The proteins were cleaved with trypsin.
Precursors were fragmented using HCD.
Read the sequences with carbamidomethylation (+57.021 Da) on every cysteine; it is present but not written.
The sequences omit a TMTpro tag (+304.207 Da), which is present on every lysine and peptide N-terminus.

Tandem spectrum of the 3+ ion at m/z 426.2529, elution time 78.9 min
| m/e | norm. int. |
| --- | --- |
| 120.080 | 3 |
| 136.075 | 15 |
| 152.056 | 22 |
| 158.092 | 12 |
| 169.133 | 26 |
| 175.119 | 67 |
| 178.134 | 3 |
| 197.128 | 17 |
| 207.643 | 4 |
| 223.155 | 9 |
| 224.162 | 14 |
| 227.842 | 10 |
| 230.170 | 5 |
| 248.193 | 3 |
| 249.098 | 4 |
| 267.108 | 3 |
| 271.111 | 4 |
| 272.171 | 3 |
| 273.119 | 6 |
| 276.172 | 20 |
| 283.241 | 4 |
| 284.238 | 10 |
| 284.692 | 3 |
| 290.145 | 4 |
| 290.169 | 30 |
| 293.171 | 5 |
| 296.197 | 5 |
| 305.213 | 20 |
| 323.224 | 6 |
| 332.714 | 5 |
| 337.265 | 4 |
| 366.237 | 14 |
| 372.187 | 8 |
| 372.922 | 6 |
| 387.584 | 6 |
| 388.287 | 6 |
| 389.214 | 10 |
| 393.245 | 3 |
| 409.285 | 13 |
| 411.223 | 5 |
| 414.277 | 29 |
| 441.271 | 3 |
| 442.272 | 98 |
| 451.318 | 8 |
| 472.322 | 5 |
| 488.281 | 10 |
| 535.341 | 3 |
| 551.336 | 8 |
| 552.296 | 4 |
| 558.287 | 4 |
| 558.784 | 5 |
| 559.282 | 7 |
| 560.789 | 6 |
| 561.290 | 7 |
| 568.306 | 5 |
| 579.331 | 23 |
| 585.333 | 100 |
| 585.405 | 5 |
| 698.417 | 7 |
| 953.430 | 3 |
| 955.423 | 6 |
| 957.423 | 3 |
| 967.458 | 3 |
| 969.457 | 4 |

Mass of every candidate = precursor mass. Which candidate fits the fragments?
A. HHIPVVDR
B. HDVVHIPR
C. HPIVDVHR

It is A, HHIPVVDR. Matching the b and y ions to the spectrum gives 10 for A, 3 for B and 2 for C.

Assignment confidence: secure
Matched peaks: y1-NH3 (158.09) | int. PV-CO (169.13) | y1 (175.12) | int. PV (197.13) | y2-NH3 (273.12) | y2 (290.15) | b2²⁺ (290.17) | y5²⁺ (293.17) | int. PVV (296.20) | whole tag (305.21) | y3-NH3 (372.19) | y3 (389.21) | int. PVVD (411.22) | a1 (414.28) | b1 (442.27) | y4 (488.28) | a2 (551.34) | y5-NH3 (568.31) | b2 (579.33) | y5 (585.33) | y6 (698.42)